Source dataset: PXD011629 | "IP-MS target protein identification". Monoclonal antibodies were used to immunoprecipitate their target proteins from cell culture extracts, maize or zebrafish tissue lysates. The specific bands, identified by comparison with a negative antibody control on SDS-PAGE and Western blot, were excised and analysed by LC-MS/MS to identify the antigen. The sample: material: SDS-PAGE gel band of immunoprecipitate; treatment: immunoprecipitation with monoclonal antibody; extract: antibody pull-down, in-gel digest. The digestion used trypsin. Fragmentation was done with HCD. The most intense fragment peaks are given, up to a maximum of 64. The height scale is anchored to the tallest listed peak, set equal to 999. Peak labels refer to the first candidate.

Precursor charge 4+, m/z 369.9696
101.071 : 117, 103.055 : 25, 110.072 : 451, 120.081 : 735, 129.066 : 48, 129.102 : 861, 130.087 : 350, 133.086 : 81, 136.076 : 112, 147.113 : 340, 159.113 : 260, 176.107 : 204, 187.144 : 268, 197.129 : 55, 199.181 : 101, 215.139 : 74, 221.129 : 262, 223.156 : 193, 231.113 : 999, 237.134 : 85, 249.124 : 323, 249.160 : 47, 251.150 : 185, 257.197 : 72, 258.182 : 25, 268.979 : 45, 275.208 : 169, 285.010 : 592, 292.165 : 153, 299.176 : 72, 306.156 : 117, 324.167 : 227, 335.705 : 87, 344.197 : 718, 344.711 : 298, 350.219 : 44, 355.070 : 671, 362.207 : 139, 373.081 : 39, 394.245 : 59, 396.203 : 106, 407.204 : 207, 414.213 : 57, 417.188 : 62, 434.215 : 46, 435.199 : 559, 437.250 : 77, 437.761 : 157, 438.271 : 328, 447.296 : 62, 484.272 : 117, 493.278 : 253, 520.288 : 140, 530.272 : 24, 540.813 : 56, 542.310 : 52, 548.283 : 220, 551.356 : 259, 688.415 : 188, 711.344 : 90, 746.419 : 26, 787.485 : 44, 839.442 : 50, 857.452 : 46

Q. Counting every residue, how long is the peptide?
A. 12 residues long.

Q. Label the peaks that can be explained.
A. y1 +K (147.113), y2 +K (275.208), y3 +Y (438.271), y4 +I (551.356), y5 +H (688.415), y5²⁺ (344.711), y6 +V (787.485), y6²⁺ (394.245), y7²⁺ +S (437.761), b2 +FT (249.124), b3 +L (362.207), y1-H2O (129.102), y1-NH3 (130.087), y2-H2O (257.197), y2-NH3 (258.182), y8-NH3²⁺ (493.278), b2-H2O (231.113), b3-H2O (344.197), a2 (221.129), internal-TL-CO (187.144), internal-TL-H2O (197.129), internal-TL (215.139), internal-HI-CO (223.156), internal-VH (237.134), internal-HI (251.150), internal-YK (292.165), internal-SVH-H2O (306.156), internal-SVH (324.167), internal-VHI (350.219), internal-HIY (414.213), internal-SVHI (437.250), internal-HIYK (542.310), immonium Q (101.071), immonium H (110.072), immonium F (120.081), immonium Y (136.076)

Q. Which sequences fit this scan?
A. FTLLQSVHIYKK (0.99)

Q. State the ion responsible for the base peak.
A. The peak at m/z 231.113 belongs to b2-H2O, i.e. the first 2 residues (FT), charge 1+ after loss of water.

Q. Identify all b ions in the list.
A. b2 and b3.

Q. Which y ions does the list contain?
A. y1, y2, y3, y4, y5, y6 and y7.

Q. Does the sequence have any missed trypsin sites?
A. 1 missed: after K11.